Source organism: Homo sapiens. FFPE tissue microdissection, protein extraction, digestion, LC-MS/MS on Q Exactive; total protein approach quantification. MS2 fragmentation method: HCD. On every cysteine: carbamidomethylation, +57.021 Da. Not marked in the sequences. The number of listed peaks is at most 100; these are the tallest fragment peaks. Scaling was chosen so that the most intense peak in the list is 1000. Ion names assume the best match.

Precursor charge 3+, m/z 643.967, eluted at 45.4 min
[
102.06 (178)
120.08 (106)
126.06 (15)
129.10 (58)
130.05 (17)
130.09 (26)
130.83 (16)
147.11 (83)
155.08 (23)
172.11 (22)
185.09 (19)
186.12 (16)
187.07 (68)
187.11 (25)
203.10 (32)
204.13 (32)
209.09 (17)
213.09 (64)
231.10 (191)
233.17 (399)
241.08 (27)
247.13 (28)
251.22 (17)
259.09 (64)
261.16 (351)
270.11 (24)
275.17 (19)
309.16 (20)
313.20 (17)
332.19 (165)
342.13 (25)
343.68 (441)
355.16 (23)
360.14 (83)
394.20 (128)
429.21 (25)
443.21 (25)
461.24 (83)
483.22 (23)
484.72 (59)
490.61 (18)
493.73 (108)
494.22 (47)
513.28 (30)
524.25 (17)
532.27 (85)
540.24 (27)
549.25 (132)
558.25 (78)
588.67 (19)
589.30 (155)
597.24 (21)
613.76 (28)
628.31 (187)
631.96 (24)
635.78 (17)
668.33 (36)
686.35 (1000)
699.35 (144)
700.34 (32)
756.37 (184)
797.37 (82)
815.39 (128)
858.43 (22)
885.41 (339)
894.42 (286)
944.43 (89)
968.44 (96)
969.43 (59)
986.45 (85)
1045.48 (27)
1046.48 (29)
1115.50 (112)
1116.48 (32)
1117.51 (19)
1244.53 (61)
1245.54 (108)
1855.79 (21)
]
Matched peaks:
147.11  y1
204.13  y2
275.17  y3
332.19  y4
461.24  y5
532.27  y6
589.30  y7
686.35  y8
343.68  y8++
815.39  y9
944.43  y10
1045.48  y11
313.20  b3
513.28  b5
628.31  b6
699.35  b7
756.37  b8
885.41  b9
443.21  b9++
986.45  b10
493.73  b10++
1115.50  b11
558.25  b11++
1244.53  b12
130.09  y1-NH3
186.12  y2-H2O
187.11  y2-NH3
668.33  y8-H2O
797.37  y9-H2O
968.44  b10-H2O
969.43  b10-NH3
484.72  b10-H2O++
549.25  b11-H2O++
613.76  b12-H2O++
129.10  a2
155.08  int(PG)
187.07  int(AD)
203.10  int(ET-CO)
213.09  int(ET-H2O)
231.10  int(ET)
241.08  int(EE-H2O)
259.09  int(EE)
342.13  int(ETE-H2O)
355.16  int(EPGA)
360.14  int(ETE)
483.22  int(PGAEGA)
102.06  immonium E
1046.48  y11 M+1
Proposed peptide: GVREADAGETEEPGAEGAGK
Certainty: 0.99
Modifications: none
Elemental formula: C77H124N24O34
Monoisotopic mass: 1928.8712 Da
Cleavages seen: 16 of 19
Neutral mass: 1928.879 Da
Residues the ladder does not order: G1-R3, E4-A5